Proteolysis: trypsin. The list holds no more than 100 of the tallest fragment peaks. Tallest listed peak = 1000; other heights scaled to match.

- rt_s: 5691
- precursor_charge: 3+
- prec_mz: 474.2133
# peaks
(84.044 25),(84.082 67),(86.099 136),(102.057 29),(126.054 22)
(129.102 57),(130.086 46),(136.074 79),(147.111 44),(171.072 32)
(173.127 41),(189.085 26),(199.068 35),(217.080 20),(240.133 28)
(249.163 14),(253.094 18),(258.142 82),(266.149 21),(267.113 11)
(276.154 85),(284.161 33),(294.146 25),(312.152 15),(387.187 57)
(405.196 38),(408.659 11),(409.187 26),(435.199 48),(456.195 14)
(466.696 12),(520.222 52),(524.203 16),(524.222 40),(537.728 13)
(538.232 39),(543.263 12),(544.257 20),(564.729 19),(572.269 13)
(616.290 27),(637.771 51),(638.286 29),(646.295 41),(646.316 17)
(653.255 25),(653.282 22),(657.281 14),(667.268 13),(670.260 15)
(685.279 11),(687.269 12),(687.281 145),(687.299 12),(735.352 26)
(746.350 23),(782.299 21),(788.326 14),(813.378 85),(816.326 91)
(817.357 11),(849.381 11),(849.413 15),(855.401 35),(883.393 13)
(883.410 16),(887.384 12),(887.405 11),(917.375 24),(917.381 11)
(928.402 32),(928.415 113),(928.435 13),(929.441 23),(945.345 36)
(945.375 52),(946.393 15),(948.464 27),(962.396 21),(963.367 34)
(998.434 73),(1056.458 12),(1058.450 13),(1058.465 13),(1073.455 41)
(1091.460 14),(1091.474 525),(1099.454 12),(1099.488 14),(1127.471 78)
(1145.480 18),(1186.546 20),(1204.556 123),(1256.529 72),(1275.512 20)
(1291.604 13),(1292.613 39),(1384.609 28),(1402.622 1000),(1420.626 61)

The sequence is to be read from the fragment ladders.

The precursor at m/z 474.2133 with charge 3+ has a neutral mass of 1419.618 Da.

The y series is read from the C-terminus and starts from water plus a proton (19.018):
y1 147.111: +128.093 = K
y2 276.154: +129.043 = E
y3 405.196: +129.042 = E
y4 520.222: +115.026 = D
y5 657.281: +137.059 = H
y6 813.378: +156.097 = R
y7 928.415: +115.037 = D
y8 1091.474: +163.059 = Y
y9 1204.556: +113.082 = L/I
y10 1291.604: +87.048 = S
Spacing between the final y ion and MH+: 129.02 = E

b-ion series, N-terminus onward, starting at 1.007 (a proton):
b2 217.080: +216.073 = a gap that may be D + T, or E + S (this step gives no order)
b(n) 1145.480: +928.400 = unidentified residues
MH+ less water exceeds the last b ion by 257.13, corresponding to a gap that may be A + W, or E + K, or R + T (this step gives no order)

The matched peptide reads ESIYDRHDEEK and has a calculated mass of 1419.627 Da. The ladders do not distinguish L from I.

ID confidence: 99%
Interpreted peaks:
ion	m/z
Imm-E-H2O	84.044
Imm-L/I	86.099
a1+	102.057
y1-H2O+	129.102
y1-NH3+	130.086
Imm-Y	136.074
y1+	147.111
a2+	189.085
b2-H2O+	199.068
b2+	217.080
int. HD	253.094
y2-H2O+	258.142
y2+	276.154
b3-H2O+	312.152
y3-H2O+	387.187
y3+	405.196
int. YDR	435.199
y7-NH3++	456.195
y4+	520.222
int. DRHD	524.222
y8-NH3++	537.728
int. RHDE	538.232
b9-NH3++	564.729
b10++	637.771
y10++	646.295
y5+	657.281
b6-H2O+	746.350
y6+	813.378
b7-H2O+	883.410
y7+	928.415
b8-H2O+	998.434
y8-H2O+	1073.455
y8+	1091.474
b9-H2O+	1127.471
b9+	1145.480
y9-H2O+	1186.546
y9+	1204.556
b10-H2O+	1256.529
y10+	1291.604
precursor+	1420.626